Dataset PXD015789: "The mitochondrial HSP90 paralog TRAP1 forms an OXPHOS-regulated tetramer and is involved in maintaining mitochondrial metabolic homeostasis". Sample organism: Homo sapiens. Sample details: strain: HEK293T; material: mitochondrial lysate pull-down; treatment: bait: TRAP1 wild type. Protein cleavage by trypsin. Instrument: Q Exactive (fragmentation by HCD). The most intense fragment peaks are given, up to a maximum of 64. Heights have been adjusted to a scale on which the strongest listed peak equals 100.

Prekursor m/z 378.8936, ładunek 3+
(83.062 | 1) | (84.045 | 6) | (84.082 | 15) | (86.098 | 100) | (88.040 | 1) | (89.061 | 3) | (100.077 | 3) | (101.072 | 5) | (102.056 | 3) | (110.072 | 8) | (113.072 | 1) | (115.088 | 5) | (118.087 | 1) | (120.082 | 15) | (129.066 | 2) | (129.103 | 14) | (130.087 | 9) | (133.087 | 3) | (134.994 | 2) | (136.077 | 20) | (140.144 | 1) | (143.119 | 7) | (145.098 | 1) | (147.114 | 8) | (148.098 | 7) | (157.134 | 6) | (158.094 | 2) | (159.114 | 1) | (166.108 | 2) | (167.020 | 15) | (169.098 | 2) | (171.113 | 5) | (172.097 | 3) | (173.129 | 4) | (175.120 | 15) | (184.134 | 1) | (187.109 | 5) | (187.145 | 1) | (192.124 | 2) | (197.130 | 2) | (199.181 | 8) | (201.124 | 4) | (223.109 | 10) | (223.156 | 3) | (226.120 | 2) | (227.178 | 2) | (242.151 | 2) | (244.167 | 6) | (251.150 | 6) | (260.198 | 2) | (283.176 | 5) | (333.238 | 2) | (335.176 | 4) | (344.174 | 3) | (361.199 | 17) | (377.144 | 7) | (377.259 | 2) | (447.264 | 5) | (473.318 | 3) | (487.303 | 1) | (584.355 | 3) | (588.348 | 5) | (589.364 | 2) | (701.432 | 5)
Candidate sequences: unassigned